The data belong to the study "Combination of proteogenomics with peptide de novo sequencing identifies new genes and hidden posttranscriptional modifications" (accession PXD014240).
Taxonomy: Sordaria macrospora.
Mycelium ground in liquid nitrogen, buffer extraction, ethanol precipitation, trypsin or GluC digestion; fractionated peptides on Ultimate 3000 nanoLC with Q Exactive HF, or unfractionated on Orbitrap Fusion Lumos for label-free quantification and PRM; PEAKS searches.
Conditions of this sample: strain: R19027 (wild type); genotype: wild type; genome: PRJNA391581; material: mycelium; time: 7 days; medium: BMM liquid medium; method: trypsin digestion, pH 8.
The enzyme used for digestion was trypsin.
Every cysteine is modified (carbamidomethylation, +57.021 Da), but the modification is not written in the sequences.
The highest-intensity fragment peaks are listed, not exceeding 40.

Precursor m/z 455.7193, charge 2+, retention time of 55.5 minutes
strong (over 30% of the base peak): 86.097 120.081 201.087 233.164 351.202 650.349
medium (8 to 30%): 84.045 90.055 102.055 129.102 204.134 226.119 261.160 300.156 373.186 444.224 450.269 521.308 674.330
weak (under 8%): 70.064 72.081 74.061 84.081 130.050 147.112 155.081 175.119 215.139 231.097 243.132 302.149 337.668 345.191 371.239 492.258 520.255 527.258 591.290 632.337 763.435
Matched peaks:
Imm-P	70.064
Imm-T	74.061
Imm-E-H2O	84.045
y1	90.055
Imm-E	102.055
Imm-F	120.081
y2-H2O	201.087
int(PGA)	226.119
b3	302.149
a4	345.191
b4	373.186
int(PGAFA)	444.224
a5	492.258
b5	520.255
b6	591.290
b7-H2O	674.330
Best match: FPGAFATEA
Posterior probability: 99%
Modifications: none
Monoisotopic mass: 909.4232 Da
Matched intensity: 47%
Backbone bonds with an ion: 5 of 8
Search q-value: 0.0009
Neutral mass: 909.424 Da
Order not fixed by the main ion series: F1-G3, T7-E8
Apparently also in the isolation window: FLEAVFGK, 2+, precursor 455.76. Ions: y1 147.112, y2 204.134, b2 261.160, y3 351.202, y4 450.269, y5 521.308, y6 650.349, y7 763.435